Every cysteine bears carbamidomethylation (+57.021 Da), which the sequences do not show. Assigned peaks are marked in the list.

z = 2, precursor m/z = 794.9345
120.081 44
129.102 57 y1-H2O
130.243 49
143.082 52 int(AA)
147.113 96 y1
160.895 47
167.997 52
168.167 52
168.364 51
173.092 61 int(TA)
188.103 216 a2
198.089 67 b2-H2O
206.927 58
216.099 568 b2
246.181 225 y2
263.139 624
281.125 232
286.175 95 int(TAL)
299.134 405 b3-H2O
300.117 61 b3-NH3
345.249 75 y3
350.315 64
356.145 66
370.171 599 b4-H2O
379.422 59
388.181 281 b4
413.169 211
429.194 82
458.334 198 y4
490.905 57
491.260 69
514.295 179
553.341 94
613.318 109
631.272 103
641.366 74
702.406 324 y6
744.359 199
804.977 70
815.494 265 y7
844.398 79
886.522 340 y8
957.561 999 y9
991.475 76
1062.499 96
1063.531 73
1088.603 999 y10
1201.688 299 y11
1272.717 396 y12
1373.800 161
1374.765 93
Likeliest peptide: NTTALMAAIEDLVVK (confidence 99%)
PTMs: none
Molecular formula: C69H121N17O23S
Monoisotopic mass: 1587.8542 Da
Mass error: +0.2 ppm
Explained intensity: 67%
Bond coverage: 12 of 14
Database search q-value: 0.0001
Order taken from the database: N1-T2, E10-D11

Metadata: Species in the dataset: Spodoptera frugiperda and Trichoplusia ni. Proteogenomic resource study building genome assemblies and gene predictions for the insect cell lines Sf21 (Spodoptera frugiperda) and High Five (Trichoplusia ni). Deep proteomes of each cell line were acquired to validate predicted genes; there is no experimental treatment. Proteolytic enzyme: trypsin. Where isotope peaks gave a fragment's charge, it was converted to its singly charged m/z.